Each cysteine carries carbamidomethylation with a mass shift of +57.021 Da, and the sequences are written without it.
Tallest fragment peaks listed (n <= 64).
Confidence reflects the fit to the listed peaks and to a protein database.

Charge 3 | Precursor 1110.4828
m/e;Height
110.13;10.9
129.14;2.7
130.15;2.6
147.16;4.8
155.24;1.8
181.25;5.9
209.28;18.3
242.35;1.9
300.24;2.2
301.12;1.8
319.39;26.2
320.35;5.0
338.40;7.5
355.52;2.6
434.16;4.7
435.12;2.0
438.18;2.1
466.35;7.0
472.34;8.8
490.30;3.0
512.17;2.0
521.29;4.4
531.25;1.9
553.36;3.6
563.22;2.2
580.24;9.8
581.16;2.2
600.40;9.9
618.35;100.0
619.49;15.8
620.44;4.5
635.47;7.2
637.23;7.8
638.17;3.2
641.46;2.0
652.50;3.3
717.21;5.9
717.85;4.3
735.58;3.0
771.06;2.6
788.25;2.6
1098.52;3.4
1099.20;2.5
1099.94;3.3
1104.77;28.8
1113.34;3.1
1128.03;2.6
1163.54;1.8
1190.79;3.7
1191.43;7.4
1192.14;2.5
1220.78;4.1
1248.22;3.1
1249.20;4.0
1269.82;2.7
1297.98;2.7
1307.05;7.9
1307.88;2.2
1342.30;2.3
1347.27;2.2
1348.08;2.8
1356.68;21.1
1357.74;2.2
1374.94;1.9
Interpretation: HAEQN[Deamidated]GPVDGQGDNPGSQAAEHGADTAVPSDGDK (confidence 65%); or HAEQNGPVDGQ[Deamidated]GDNPGSQAAEHGADTAVPSDGDK (confidence 10%); or HAEQNGPVDGQGDNPGSQ[Deamidated]AAEHGADTAVPSDGDK (confidence 10%); or HAEQNGPVDGQGDN[Deamidated]PGSQAAEHGADTAVPSDGDK (confidence 5%)
Source protein: Heat shock 70 kDa protein 4 (Hspa4, Q61316)
Location: 800-833
Neutral mass: 3328.427 Da
Labelled peaks (first sequence):
110.13 H immonium
129.14 y1-H2O
147.16 y1
181.25 a2
209.28 b2
319.39 y3
338.40 b3
434.16 y4
466.35 b4
521.29 y5
563.22 b5-H2O
580.24 y18-H2O+++
600.40 y6-H2O
618.35 y6
619.49 y6 13C
635.47 y13++
771.06 y16++
1098.52 y23++
1104.77 p-H2O+++
1128.03 b23++
1269.82 y13
1307.05 b27++
1356.68 b28++

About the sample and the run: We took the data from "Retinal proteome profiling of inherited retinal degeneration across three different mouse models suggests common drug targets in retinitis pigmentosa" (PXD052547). Organism of origin: Mus musculus. Recorded for this sample: material: retina; genotype: RhoP23H/WT heterozygous; health: retinitis pigmentosa model (autosomal dominant). Protein digestion was performed with trypsin. For these measurements the instrument was Orbitrap Fusion Lumos and fragmentation was done by HCD. Expect fragment mass errors of up to 0.5 m/z.